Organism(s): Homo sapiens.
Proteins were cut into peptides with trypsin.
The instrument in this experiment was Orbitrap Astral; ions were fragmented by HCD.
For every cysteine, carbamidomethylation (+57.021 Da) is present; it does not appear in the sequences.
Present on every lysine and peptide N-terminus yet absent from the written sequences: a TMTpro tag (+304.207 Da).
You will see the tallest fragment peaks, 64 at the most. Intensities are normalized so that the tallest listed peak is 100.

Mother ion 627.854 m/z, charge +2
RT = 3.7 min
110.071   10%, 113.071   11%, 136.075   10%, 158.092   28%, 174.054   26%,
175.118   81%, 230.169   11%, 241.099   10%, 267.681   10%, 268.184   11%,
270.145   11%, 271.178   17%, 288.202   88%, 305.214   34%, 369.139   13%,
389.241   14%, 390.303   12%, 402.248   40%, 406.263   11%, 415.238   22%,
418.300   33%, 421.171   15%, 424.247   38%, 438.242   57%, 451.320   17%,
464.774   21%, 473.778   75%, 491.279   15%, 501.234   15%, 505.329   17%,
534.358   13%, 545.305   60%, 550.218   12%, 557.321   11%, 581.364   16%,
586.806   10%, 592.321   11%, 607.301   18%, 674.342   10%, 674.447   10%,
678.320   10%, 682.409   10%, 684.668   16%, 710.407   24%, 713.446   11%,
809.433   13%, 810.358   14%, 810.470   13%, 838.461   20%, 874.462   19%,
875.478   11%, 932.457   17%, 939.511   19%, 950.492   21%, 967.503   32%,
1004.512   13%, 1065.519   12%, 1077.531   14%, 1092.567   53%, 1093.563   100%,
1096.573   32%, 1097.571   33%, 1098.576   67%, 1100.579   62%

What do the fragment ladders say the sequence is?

The neutral mass is 1253.693 Da for the 2+ precursor at m/z 627.854.

y series (read from the C-terminus; start 19.018, water plus a proton):
y1 175.118: +156.100 = R
y2 288.202: +113.084 = L/I
y4 545.305: +257.103 = a gap that could be A + W, or C(+57.02) + P, or E + Q
y5 674.342: +129.037 = E
Gap from the last y ion to MH+: 580.36 = a gap that could be L/I + Y, after taking off the terminal +304.21

The b ladder begins at 1.007 (a proton) and is read from the N-terminus:
b1 418.300: +417.293 = L/I with the terminal +304.21
b2 581.364: +163.064 = Y
b3 710.407: +129.043 = E
b4 838.461: +128.054 = Q
b5 967.503: +129.042 = E
Interval from the last b ion to the full peptide (MH+ less H2O): 269.19 = a gap that could be L/I + R

The assignment is LYEQEIR, and calculation gives its mass as 1253.694 Da. Caveat: nothing in these steps tells L from I.

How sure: 95%
Peaks accounted for: 136.08 -> imm(Y), 158.09 -> y1-NH3, 175.12 -> y1, 271.18 -> y2-NH3, 288.20 -> y2, 305.21 -> whole tag, 390.30 -> a1, 418.30 -> b1, 421.17 -> internal YEQ, 545.31 -> y4, 581.36 -> b2, 674.34 -> y5, 682.41 -> a3, 710.41 -> b3, 810.47 -> a4, 838.46 -> b4, 939.51 -> a5, 950.49 -> b5-NH3, 967.50 -> b5